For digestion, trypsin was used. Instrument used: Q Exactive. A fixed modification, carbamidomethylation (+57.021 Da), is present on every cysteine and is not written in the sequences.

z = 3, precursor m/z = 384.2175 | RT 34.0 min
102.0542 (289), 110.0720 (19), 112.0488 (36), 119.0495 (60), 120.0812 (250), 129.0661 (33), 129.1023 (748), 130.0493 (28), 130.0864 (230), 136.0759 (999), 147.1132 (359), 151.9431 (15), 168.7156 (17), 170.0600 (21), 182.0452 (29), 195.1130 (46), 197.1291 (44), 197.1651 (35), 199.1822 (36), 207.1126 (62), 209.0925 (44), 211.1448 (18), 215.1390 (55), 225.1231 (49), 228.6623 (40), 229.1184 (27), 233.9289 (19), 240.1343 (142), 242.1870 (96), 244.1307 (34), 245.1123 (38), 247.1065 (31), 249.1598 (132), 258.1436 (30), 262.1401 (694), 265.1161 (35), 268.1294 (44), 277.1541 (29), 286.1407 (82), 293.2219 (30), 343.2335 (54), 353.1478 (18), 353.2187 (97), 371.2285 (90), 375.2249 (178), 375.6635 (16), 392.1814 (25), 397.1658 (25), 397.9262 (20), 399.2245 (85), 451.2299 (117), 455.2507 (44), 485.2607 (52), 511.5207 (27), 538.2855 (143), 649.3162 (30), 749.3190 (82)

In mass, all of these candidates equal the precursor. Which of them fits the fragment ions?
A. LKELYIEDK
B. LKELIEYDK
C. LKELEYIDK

It's C: LKELEYIDK.

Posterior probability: 99%
Fragment annotation:
ion	m/z
imm(Y)	136.0759
y1-H2O	129.1023
y2	262.1401
y1	147.1132
imm(E)	102.0542
y1-NH3	130.0864
y3	375.2249
y4	538.2855
internal-KE-H2O	240.1343
internal-YI-CO	249.1598
b3-H2O	353.2187
b2	242.1870
b3	371.2285
a3	343.2335
y2-NH3	245.1123
y2-H2O	244.1307
y5-H2O	649.3162
internal-KE	258.1436
internal-YI	277.1541
internal-ID	229.1184
internal-YID	392.1814